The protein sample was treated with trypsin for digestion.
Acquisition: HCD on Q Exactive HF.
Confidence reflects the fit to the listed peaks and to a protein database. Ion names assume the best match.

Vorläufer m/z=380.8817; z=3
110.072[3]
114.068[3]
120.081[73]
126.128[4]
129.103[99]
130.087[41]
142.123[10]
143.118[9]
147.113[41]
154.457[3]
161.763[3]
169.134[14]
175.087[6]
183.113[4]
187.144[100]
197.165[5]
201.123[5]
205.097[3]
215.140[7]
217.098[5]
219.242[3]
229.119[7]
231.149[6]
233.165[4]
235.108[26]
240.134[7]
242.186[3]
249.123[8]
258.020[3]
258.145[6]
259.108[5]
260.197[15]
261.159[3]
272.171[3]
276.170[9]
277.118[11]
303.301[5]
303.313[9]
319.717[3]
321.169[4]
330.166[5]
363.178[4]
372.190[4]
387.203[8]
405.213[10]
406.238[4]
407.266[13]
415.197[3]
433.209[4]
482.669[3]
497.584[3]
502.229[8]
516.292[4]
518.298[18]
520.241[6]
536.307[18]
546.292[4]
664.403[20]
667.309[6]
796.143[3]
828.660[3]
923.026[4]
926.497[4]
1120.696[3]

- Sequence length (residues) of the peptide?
  Residues: 9.

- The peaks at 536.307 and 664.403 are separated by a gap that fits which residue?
  Between the peaks lies a gap of 128.096, matching lysine (K), for which the residue mass is 128.095.

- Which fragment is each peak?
  * 147.11 = y1 +K
* 260.20 = y2 +L
* 407.27 = y3 +F
* 536.31 = y4 +E
* 664.40 = y5 +K
* 406.24 = y6²⁺ +F
* 926.50 = y7 +D
* 215.14 = b2 +TL
* 330.17 = b3 +D
* 129.10 = y1-H2O
* 130.09 = y1-NH3
* 242.19 = y2-H2O
* 518.30 = y4-H2O
* 187.14 = a2
* 201.12 = internal-LD-CO
* 229.12 = internal-LD
* 233.17 = internal-FL-CO
* 240.13 = internal-KE-H2O
* 249.12 = internal-EF-CO
* 258.15 = internal-KE
* 259.11 = internal-EF-H2O
* 261.16 = internal-FL
* 276.17 = internal-FK
* 277.12 = internal-EF
* 387.20 = internal-FKE-H2O
* 405.21 = internal-FKE
* 520.24 = internal-DFKE
* 120.08 = Imm-F

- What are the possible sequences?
  TLDFKEFLK
Certainty: almost certain, 99%

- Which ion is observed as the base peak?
  At m/z 187.144: a2, corresponding to the first 2 residues (TL), charge 1+, minus CO.

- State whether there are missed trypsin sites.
  Missed sites: 1, after K5.

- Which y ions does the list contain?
  y1, y2, y3, y4, y5, y6 and y7.